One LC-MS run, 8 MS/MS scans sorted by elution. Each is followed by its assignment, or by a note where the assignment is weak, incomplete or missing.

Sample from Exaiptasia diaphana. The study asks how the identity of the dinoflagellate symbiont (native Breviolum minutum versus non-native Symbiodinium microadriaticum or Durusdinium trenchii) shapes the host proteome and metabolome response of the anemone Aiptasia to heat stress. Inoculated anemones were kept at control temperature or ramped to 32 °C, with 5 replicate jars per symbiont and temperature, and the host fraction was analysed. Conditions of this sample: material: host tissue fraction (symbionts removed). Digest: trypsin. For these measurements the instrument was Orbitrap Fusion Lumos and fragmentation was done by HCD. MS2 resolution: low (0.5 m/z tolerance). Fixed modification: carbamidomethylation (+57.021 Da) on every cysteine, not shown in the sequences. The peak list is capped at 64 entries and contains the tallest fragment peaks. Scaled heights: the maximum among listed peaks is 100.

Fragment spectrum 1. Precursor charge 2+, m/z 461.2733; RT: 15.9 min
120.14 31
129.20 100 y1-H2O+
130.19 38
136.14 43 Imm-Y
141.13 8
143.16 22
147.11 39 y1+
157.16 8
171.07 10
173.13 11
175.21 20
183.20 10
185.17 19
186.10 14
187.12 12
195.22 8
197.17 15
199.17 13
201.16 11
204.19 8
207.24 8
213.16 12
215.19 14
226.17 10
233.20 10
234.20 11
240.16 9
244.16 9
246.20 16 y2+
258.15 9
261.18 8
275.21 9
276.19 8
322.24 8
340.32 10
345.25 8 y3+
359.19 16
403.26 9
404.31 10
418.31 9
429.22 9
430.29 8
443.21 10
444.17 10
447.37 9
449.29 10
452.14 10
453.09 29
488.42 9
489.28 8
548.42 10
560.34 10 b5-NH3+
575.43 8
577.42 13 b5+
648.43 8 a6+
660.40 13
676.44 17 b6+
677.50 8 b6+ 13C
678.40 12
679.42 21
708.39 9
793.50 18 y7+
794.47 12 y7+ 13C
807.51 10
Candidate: KGDYIVVK [fair]
Neutral mass: 920.532 Da

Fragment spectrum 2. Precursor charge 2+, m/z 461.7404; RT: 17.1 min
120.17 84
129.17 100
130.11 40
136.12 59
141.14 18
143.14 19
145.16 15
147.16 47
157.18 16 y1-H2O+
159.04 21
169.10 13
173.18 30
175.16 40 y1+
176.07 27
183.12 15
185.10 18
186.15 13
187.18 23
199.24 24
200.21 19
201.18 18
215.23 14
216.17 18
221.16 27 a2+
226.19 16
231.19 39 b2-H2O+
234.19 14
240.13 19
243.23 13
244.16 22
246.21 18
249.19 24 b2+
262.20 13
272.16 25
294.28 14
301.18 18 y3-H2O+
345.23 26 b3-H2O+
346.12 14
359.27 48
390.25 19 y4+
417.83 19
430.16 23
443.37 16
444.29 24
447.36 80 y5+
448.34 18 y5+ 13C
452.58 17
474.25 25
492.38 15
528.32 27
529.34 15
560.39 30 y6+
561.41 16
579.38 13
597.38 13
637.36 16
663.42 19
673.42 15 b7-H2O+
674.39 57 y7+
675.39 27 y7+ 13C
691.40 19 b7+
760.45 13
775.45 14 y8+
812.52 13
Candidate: FTNLGASGR [firm]
Modifications: none
Theoretical neutral mass: 921.4668 Da
Error: -0.6 ppm
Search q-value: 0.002
Neutral mass: 921.466 Da

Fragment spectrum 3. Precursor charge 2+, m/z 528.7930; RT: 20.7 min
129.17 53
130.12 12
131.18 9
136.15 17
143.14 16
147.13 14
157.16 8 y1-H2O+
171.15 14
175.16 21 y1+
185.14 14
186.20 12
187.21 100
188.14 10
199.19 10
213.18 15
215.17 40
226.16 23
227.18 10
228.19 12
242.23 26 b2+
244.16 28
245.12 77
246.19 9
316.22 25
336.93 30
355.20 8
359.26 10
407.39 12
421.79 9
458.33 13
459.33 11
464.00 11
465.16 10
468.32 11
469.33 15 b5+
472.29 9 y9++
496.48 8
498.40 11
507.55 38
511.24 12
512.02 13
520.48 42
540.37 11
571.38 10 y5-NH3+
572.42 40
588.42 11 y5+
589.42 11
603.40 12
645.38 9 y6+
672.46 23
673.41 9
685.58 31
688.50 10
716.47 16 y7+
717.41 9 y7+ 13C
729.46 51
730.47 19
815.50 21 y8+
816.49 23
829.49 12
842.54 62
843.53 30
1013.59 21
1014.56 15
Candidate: LQVAGEVGQR [good]
Modifications: none
Theoretical neutral mass: 1055.5724 Da
Error: -0.9 ppm
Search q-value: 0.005
Neutral mass: 1055.571 Da

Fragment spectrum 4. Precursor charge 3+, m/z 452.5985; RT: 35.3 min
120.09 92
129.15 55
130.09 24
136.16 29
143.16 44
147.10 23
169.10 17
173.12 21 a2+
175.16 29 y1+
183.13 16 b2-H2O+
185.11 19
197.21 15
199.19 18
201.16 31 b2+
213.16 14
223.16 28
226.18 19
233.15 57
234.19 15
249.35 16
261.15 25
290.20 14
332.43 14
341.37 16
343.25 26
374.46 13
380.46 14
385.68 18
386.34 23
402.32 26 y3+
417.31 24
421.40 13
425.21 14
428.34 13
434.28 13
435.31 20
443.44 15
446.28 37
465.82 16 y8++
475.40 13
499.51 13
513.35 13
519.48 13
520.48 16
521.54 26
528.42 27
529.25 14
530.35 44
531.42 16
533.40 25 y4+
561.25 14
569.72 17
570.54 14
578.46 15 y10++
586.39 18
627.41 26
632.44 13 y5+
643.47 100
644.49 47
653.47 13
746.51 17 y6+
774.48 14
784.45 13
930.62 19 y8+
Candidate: LSPQALNVMVKR [good]
Modifications: none
Theoretical neutral mass: 1354.7755 Da
Error: -1.3 ppm
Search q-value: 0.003
Source protein: EF-hand domain-containing protein (A0A913WP32)
Neutral mass: 1354.774 Da

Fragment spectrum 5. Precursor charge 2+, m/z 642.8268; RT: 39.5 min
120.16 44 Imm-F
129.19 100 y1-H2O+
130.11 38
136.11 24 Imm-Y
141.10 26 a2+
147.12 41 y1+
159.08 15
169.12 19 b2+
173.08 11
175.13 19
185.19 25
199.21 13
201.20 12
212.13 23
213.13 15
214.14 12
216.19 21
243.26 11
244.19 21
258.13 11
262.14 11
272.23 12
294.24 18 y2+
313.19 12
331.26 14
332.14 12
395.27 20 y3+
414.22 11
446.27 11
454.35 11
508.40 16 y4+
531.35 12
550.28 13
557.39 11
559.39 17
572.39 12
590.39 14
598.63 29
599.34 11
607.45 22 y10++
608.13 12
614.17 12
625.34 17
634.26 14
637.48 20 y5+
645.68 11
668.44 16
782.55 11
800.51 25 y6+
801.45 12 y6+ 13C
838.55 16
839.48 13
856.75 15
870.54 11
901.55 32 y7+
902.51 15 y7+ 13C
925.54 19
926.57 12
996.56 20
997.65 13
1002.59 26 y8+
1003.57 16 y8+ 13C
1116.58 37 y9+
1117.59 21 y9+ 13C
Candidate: APNTTYELTFK [firm]
Modifications: none
Theoretical neutral mass: 1283.6398 Da
Error: -0.6 ppm
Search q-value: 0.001
Neutral mass: 1283.639 Da

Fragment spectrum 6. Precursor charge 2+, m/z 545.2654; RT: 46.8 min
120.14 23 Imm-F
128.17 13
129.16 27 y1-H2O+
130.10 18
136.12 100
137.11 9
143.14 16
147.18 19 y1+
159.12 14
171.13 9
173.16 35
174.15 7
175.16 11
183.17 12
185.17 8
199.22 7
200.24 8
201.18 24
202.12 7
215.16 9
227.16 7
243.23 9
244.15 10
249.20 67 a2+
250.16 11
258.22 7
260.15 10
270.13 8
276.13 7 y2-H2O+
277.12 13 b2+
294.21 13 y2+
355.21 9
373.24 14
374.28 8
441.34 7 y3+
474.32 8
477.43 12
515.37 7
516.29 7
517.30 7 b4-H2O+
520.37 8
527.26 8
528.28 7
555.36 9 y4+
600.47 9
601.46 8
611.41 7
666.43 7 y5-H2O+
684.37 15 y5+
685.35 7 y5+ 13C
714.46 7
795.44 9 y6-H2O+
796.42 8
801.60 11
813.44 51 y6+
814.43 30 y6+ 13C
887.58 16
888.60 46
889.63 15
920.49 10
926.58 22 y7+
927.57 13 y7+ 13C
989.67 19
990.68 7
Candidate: YLEENFFK [firm]
Modifications: none
Theoretical neutral mass: 1088.5179 Da
Error: -1.5 ppm
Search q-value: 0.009
Neutral mass: 1088.516 Da

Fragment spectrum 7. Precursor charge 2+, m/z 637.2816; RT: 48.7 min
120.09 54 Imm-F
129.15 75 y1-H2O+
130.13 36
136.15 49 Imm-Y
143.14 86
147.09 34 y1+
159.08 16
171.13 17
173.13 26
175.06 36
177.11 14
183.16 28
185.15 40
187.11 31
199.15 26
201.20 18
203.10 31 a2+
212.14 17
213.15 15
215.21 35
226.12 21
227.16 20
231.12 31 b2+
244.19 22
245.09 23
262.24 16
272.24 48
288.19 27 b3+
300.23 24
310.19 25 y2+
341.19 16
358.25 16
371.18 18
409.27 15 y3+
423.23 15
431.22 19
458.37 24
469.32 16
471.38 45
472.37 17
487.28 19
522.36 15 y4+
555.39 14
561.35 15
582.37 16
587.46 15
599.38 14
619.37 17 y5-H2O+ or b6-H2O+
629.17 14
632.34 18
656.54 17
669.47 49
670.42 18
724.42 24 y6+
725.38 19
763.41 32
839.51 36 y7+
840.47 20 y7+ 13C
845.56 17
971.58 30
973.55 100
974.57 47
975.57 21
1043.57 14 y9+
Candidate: DDGFDSDLVYK [firm]
Modifications: none
Theoretical neutral mass: 1272.5510 Da
Error: -1.9 ppm
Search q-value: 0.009
Source protein: Neural cell adhesion molecule 1-like (A0A913XXA0)
Neutral mass: 1272.549 Da

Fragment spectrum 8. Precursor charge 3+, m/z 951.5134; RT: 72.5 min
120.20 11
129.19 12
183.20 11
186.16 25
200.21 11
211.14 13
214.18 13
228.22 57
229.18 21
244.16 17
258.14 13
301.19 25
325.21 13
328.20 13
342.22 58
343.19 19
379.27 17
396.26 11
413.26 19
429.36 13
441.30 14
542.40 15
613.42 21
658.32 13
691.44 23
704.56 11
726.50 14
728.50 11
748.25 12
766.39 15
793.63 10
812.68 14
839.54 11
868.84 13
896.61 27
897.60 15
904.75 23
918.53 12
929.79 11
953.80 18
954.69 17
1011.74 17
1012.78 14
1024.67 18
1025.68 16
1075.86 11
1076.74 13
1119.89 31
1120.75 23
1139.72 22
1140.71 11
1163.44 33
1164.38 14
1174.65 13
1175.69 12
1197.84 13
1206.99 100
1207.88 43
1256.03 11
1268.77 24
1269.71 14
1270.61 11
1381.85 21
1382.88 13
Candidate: none found
Neutral mass: 2851.518 Da